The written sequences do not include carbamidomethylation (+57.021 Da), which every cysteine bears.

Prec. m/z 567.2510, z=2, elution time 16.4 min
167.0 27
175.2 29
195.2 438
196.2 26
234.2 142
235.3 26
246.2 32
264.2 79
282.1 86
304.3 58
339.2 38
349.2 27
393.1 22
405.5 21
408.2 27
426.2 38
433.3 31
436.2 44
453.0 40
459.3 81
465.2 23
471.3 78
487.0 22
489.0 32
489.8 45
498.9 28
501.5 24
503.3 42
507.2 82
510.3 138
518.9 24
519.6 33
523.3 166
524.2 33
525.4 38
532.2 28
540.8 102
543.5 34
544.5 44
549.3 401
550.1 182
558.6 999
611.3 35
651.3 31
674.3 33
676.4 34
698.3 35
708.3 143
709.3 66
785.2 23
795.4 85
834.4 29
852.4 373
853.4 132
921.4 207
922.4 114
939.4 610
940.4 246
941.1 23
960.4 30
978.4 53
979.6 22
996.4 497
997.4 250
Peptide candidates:
- HGSGSGQSSSSR: firm
Modifications: none; Theoretical neutral mass: 1132.4857 Da; Precursor error: +1.5 ppm; Share of listed intensity explained: 70%; Backbone bonds with an ion: 10 of 11; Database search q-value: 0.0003; Protein: Filaggrin-2 (Flg2, Q2VIS4); Location: 497-508; Order not shown by the fragments: none
Peak annotations: 167.0 [a2]; 175.2 [y1]; 195.2 [b2]; 264.2 [b3-H2O]; 282.1 [b3]; 339.2 [b4]; 349.2 [y3]; 408.2 [b5-H2O]; 426.2 [b5]; 436.2 [y4]; 465.2 [b6-H2O]; 523.3 [y5]; 524.2 [y5+i]; 558.6 [p-H2O²⁺]; 611.3 [b7]; 651.3 [y6]; 698.3 [b8]; 708.3 [y7]; 709.3 [y7+i]; 795.4 [y8]; 834.4 [y9-H2O]; 852.4 [y9]; 853.4 [y9+i]; 921.4 [y10-H2O]; 939.4 [y10]; 940.4 [y10+i]; 978.4 [y11-H2O]; 979.6 [y11-H2O+i]; 996.4 [y11]; 997.4 [y11+i]

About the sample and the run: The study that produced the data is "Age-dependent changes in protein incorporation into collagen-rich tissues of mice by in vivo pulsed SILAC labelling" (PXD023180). The material is from Mus musculus. The sample: treatment: pulsed SILAC heavy lysine diet. Enzymatic digestion was performed using trypsin. Spectra were acquired by CID fragmentation. Expect fragment mass errors of up to 0.5 m/z.